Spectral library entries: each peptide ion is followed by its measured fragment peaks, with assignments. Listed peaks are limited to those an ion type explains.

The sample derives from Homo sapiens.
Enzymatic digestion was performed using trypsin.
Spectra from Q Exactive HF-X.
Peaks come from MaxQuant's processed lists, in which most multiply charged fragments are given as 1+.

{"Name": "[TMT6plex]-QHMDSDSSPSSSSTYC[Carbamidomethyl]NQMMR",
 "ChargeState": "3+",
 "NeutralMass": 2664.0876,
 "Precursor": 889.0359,
 "msms": [[104.053, 94, "M immonium"], [133.043, 143, "C(cam) immonium"], [136.076, 66, "Y immonium"], [157.061, 74, "int SS-H2O"], [157.097, 142, "int SP-CO"], [167.082, 92, "int SP-H2O"], [175.072, 49, "int SS"], [175.119, 237, "y1"], [185.092, 159, "int SP"], [230.170, 127, "cleaved tag"], [248.148, 79, "b2++"], [254.114, 191, "int SSP-H2O"], [272.124, 52, "int SSP"], [306.160, 69, "y2"], [358.229, 213, "b1"], [437.199, 79, "y3"], [467.294, 60, "a2"], [495.288, 421, "b2"], [565.258, 64, "y4"], [626.328, 196, "b3"], [679.302, 151, "y5"], [741.355, 666, "b4"], [810.377, 65, "b5-H2O"], [828.387, 183, "b5"], [839.332, 351, "y6"], [925.403, 159, "b6-H2O"], [943.414, 999, "b6"], [1002.395, 346, "y7"], [1002.452, 57, "a7"], [1012.435, 427, "b7-H2O"], [1030.447, 271, "b7"], [1089.484, 177, "a8"], [1099.467, 500, "b8-H2O"], [1103.442, 275, "y8"], [1117.478, 307, "b8"], [1190.475, 299, "y9"], [1277.507, 274, "y10"], [1364.539, 217, "y11"], [1451.572, 198, "y12"], [1548.625, 294, "y13"]]}
ID confidence: 0.99

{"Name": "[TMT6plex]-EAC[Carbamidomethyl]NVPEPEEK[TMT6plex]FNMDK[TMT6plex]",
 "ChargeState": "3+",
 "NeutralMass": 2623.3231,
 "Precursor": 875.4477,
 "msms": [[227.103, 25, "int PE"], [230.170, 386, "cleaved tag"], [232.075, 11, "int AC[Carbamidomethyl]"], [275.081, 18, "int C[Carbamidomethyl]N"], [331.218, 47, "a1"], [346.118, 16, "int AC[Carbamidomethyl]N"], [359.213, 128, "b1"], [376.276, 271, "y1"], [402.255, 13, "a2"], [430.250, 70, "b2"], [491.302, 30, "y2"], [562.286, 18, "a3"], [590.281, 63, "b3"], [622.342, 27, "y3"], [676.329, 39, "a4"], [704.323, 273, "b4"], [736.387, 36, "y4"], [775.397, 126, "a5"], [803.392, 225, "b5"], [883.456, 42, "y5"], [1001.494, 19, "a7"], [1029.488, 81, "b7"], [1240.711, 47, "y6"], [1369.750, 48, "y7"], [1595.850, 318, "y9"], [1724.891, 14, "y10"], [1741.884, 32, "b11"], [1821.945, 318, "y11"], [1921.014, 20, "y12"], [2002.994, 28, "b13"], [2035.059, 20, "y13"], [2249.059, 86, "b15"], [2624.330, 999, "precursor"]]}
ID confidence: 0.99

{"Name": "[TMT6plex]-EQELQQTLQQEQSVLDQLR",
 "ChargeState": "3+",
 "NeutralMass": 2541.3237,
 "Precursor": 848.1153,
 "msms": [[101.071, 335, "Q immonium"], [175.119, 368, "y1"], [187.144, 94, "int TL-CO"], [215.139, 87, "int TL"], [230.114, 90, "int QT"], [230.170, 789, "cleaved tag"], [240.098, 245, "int QE-H2O"], [242.150, 129, "int LQ"], [257.125, 166, "int QQ"], [258.109, 107, "int QE"], [288.203, 108, "y2"], [357.174, 75, "int LDQ"], [359.213, 82, "b1"], [399.236, 72, "y3-NH3"], [416.262, 630, "y3"], [487.272, 189, "b2"], [531.289, 293, "y4"], [588.320, 97, "a3"], [616.314, 978, "b3"], [644.373, 417, "y5"], [701.403, 100, "a4"], [729.398, 999, "b4"], [743.440, 182, "y6"], [830.476, 582, "y7"], [857.457, 871, "b5"], [941.509, 156, "y8-NH3"], [958.531, 333, "y8"], [985.514, 446, "b6"], [1068.553, 641, "b7-H2O"], [1086.564, 182, "b7"], [1087.573, 660, "y9"], [1181.637, 129, "b8-H2O"], [1198.611, 76, "y10-NH3"], [1199.645, 172, "b8"], [1215.632, 294, "y10"], [1325.680, 77, "y11-H2O"], [1326.669, 217, "y11-NH3"], [1343.690, 238, "y11"], [1456.771, 93, "y12"]]}
ID confidence: 0.99

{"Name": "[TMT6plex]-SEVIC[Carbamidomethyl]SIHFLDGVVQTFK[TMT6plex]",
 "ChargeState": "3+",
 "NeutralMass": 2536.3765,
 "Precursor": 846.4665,
 "msms": [[101.071, 33, "Q immonium"], [110.071, 999, "H immonium"], [120.081, 157, "F immonium"], [133.043, 56, "C(cam) immonium"], [229.119, 30, "int EV"], [230.170, 439, "cleaved tag"], [257.140, 85, "int HF-CO"], [272.125, 26, "int DGV"], [285.135, 104, "int HF"], [376.276, 327, "y1"], [446.245, 96, "b2"], [513.246, 41, "int HFLD"], [523.345, 197, "y2"], [545.315, 205, "b3"], [624.393, 237, "y3"], [658.398, 270, "b4"], [734.440, 37, "y4-H2O"], [735.426, 71, "y4-NH3"], [752.452, 222, "y4"], [818.429, 144, "b5"], [851.521, 286, "y5"], [877.466, 44, "a6"], [887.450, 197, "b6-H2O"], [905.462, 423, "b6"], [950.588, 44, "y6"], [990.549, 91, "a7"], [1000.534, 224, "b7-H2O"], [1007.609, 164, "y7"], [1018.545, 456, "b7"], [1122.638, 153, "y8"], [1127.610, 131, "a8"], [1155.605, 751, "b8"], [1235.722, 131, "y9"], [1274.679, 92, "a9"], [1302.671, 237, "b9"], [1382.787, 75, "y10"], [1415.760, 90, "b10"], [1530.786, 181, "b11"], [1587.804, 211, "b12"], [1658.878, 65, "a13"], [1686.876, 59, "b13"]]}
ID confidence: 0.99

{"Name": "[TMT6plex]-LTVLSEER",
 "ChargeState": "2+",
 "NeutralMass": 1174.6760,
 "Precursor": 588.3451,
 "msms": [[102.055, 73, "E immonium"], [112.087, 39, "R-NH3 immonium"], [158.092, 79, "y1-NH3"], [175.119, 439, "y1"], [230.170, 708, "cleaved tag"], [287.135, 60, "y2-NH3"], [304.161, 380, "y2"], [315.259, 109, "a1"], [343.254, 150, "b1"], [444.302, 150, "b2"], [515.374, 33, "a3"], [520.236, 33, "y4"], [543.370, 175, "b3"], [633.320, 32, "y5"], [656.454, 139, "b4"], [725.477, 50, "b5-H2O"], [732.389, 39, "y6"], [743.487, 85, "b5"], [833.436, 134, "y7"], [844.535, 29, "a6"], [872.530, 87, "b6"], [1175.684, 999, "precursor"]]}
ID confidence: 0.99

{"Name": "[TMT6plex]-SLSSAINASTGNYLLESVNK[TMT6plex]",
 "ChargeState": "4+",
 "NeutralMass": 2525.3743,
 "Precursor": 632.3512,
 "msms": [[102.055, 168, "E immonium"], [136.076, 524, "Y immonium"], [230.170, 997, "cleaved tag"], [335.135, 67, "int GNY"], [376.275, 999, "y1"], [430.286, 65, "b2"], [473.291, 145, "y2-NH3"], [490.319, 908, "y2"], [517.319, 91, "b3"], [576.356, 79, "a4"], [586.340, 207, "b4-H2O"], [589.387, 161, "y3"], [604.350, 312, "b4"], [647.393, 134, "a5"], [657.378, 212, "b5-H2O"], [675.387, 820, "b5"], [676.419, 243, "y4"], [788.473, 349, "b6"], [805.461, 264, "y5"], [902.514, 132, "b7"], [918.545, 177, "y6"], [973.551, 211, "b8"], [1495.758, 99, "b13"]]}
ID confidence: 0.99